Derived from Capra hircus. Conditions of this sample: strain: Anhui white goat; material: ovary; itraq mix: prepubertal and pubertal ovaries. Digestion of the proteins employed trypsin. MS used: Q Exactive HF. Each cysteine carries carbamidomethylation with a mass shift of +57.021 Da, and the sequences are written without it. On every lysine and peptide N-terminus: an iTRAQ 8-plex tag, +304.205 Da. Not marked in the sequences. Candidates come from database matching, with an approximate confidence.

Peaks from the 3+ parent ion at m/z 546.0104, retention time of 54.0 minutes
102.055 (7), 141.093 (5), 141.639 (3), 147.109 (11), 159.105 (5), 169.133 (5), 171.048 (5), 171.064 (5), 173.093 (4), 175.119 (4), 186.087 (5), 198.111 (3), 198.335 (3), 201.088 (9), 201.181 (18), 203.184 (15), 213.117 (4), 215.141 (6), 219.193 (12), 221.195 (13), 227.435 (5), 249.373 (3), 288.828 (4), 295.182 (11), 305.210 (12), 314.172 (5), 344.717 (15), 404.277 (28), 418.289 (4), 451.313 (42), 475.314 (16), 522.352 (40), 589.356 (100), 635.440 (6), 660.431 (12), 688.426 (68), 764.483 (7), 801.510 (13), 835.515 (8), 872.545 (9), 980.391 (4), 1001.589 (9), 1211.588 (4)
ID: VANVIAEIAK (confidence 99%)
Modified residues: only the fixed ones | Chemical formula: C60[13C]14H130N18[15N]2O20 | Theoretical neutral mass: 1635.0181 Da | Mass error: -5.3 ppm | Share of listed intensity explained: 67% | Bonds covered: 9 of 9 | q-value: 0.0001 | Neutral mass: 1635.009 Da | Stretches of unproven order: none
Fragment annotation:
- E immonium, 102.055
- int. AN, 186.087
- cleaved tag, 305.210
- b1, 404.277
- y1, 451.313
- b2, 475.314
- y2, 522.352
- b3, 589.356
- y3, 635.440
- a4, 660.431
- b4, 688.426
- y4, 764.483
- b5, 801.510
- y5, 835.515
- b6, 872.545
- b7, 1001.589